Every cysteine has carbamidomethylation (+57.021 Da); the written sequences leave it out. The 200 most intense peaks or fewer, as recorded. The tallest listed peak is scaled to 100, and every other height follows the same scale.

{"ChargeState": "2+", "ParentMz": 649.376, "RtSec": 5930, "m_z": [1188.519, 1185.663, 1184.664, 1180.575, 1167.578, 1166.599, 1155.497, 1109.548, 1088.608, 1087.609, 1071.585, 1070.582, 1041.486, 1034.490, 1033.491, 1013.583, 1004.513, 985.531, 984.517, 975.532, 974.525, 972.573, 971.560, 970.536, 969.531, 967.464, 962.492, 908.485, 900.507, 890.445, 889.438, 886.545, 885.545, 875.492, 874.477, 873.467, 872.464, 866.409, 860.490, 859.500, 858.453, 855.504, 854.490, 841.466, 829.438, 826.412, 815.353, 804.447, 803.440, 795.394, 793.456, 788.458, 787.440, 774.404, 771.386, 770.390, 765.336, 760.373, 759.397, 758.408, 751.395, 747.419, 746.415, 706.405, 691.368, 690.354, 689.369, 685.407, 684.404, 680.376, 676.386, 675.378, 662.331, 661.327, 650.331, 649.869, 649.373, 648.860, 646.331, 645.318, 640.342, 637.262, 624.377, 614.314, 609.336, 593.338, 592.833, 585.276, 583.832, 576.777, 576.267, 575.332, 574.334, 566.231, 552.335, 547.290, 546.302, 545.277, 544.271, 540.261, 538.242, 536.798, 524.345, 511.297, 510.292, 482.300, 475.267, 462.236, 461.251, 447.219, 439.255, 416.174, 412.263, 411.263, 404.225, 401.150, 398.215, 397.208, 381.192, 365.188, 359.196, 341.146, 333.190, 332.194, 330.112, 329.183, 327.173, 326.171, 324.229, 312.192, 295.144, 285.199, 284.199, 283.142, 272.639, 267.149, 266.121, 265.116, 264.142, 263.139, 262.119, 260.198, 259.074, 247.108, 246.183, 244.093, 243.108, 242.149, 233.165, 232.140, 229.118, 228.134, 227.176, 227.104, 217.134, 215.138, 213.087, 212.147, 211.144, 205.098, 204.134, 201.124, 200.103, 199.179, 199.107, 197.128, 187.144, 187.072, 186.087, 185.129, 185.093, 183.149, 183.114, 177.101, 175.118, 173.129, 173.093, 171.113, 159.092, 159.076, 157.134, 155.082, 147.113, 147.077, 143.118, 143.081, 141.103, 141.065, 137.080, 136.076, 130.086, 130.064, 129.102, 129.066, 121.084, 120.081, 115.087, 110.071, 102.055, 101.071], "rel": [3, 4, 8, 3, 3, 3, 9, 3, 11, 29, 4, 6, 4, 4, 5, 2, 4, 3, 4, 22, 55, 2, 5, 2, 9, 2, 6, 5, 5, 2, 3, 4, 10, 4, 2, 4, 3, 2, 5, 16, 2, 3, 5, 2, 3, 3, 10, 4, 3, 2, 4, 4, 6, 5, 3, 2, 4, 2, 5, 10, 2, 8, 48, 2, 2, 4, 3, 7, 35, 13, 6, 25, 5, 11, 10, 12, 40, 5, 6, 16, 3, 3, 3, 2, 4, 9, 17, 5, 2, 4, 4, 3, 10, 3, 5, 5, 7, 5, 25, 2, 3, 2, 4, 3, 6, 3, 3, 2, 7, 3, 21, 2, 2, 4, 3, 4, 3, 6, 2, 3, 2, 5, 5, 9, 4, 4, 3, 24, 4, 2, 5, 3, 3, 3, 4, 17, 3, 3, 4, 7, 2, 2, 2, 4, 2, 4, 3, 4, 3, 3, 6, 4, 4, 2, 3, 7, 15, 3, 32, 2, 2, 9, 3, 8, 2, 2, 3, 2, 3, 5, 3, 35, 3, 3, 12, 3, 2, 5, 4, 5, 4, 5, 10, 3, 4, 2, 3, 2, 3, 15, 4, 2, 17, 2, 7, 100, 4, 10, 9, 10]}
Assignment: LPIDIATLQTGR (99%)
Chemical formula: C57H100N16O18
Share of listed intensity explained: 38%
Bond coverage: 11 of 11
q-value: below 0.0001
Neutral mass: 1296.737 Da
Order not shown by the fragments: none
Identified fragments: 101.071 [immonium Q], 175.118 [y1], 183.149 [a2], 211.144 [b2], 212.147 [b2 iso1], 232.140 [y2], 324.229 [b3], 326.171 [int(PID)], 327.173 [int(PID) iso1], 329.183 [y6-18(2+)], 333.190 [y3], 411.263 [a4], 412.263 [a4 iso1], 439.255 [b4], 461.251 [y4], 510.292 [int(PIDIA)], 511.297 [int(PIDIA) iso1], 524.345 [a5], 552.335 [b5], 574.334 [y5], 575.332 [y5 iso1], 583.832 [y11-18(2+)], 592.833 [y11(2+)], 593.338 [y11(2+) iso1], 649.373 [precursor(2+)], 649.869 [precursor(2+) iso1], 675.378 [y6], 676.386 [y6 iso1], 706.405 [b7-18], 746.415 [y7], 747.419 [y7 iso1], 859.500 [y8], 974.525 [y9], 975.532 [y9 iso1], 1070.582 [y10-17], 1071.585 [y10-17 iso1], 1087.609 [y10], 1088.608 [y10 iso1], 1184.664 [y11], 1185.663 [y11 iso1]
Likely interfering peptide: EM[+15.9949]AAFAQFGSDLDAATQR, charge 3, m/z 648.96; its peaks: 404.225 [y3], 546.302 [y5], 566.231 [b5], 637.262 [b6], 661.327 [y6], 889.438 [y8], 1033.491 [y10]

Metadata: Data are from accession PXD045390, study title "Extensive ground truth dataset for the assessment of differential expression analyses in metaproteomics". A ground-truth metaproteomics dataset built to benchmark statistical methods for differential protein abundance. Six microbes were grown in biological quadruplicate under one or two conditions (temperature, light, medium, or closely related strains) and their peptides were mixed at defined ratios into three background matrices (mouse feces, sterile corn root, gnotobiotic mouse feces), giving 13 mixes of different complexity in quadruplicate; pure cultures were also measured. Digest: trypsin. The instrument in this experiment was Orbitrap Exploris 480; ions were fragmented by HCD.